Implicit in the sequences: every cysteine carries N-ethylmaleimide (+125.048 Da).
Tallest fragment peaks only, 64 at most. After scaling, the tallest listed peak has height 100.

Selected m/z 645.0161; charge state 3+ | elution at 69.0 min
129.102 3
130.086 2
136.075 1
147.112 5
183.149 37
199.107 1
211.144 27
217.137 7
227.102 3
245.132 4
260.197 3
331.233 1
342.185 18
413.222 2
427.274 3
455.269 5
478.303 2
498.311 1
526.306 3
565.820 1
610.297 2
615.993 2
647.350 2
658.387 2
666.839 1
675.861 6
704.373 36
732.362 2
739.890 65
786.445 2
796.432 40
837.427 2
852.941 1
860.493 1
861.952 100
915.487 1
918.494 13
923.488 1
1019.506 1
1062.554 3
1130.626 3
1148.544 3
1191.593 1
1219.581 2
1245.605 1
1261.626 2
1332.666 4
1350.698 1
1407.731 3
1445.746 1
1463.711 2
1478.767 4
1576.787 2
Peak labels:
mz,ion
147.11,y1
260.20,y2
331.23,y3
478.30,y4
860.49,y7
1130.63,y10
565.82,y10++
647.35,y11++
675.86,y12++
1407.73,y13
704.37,y13++
1478.77,y14
739.89,y14++
796.43,y15++
861.95,y16++
918.49,y17++
211.14,b2
342.19,b3
455.27,b4
526.31,b5
837.43,b16++
129.10,y1-H2O
130.09,y1-NH3
852.94,y16-H2O++
183.15,a2
427.27,a4
498.31,a5
199.11,int(PE-CO)
217.14,int(IM-CO)
227.10,int(PE)
245.13,int(IM)
136.08,immonium Y
Possible peptides:
1. PIMIAGGYGNVRPEFALK: very strong
Elemental formula: C89H141N23O23S
Calculated monoisotopic mass: 1932.0291 Da
Intensity explained: 91%
Precursor neutral mass: 1932.026 Da

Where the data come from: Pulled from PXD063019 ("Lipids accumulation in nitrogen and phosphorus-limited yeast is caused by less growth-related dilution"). The study covers Yarrowia lipolytica and Rhodotorula toruloides. Conditions of this sample: strain: IFO0880; material: cells; method: label-free data-dependent acquisition, Orbitrap Fusion Lumos. Enzymatic digestion was performed using trypsin. Dissociation method: HCD.